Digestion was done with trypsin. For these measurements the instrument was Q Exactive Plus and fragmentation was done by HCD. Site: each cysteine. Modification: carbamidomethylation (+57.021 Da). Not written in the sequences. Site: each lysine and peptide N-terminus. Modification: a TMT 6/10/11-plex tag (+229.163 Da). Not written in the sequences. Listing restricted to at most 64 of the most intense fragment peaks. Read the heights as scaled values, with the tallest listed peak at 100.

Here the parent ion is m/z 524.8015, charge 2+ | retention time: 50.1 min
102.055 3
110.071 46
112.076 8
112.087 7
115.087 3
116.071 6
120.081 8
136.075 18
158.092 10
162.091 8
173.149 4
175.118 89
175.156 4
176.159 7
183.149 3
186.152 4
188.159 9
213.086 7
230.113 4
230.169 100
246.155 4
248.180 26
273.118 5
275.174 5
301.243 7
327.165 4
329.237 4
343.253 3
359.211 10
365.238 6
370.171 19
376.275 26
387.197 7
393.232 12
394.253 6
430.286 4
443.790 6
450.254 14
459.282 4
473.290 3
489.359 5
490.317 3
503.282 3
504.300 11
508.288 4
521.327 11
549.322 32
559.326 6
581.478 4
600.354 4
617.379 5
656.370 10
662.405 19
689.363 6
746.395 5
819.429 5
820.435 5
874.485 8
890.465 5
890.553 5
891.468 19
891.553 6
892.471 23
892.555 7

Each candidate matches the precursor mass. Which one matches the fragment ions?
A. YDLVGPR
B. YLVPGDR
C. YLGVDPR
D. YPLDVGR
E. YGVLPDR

It is E, YGVLPDR. Totals of matched b and y ions: 4 for A, 4 for B, 6 for C, 5 for D and 8 for E.

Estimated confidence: 90%
Assigned peaks: 112.087 [Imm-R-17] | 136.075 [Imm-Y] | 158.092 [y1-17] | 175.118 [y1] | 230.169 [cleaved tag] | 273.118 [y2-17] | 365.238 [a1] | 370.171 [y3-17] | 387.197 [y3] | 393.232 [b1] | 450.254 [b2] | 521.327 [a3] | 549.322 [b3] | 656.370 [y6] | 662.405 [b4] | 874.485 [b6]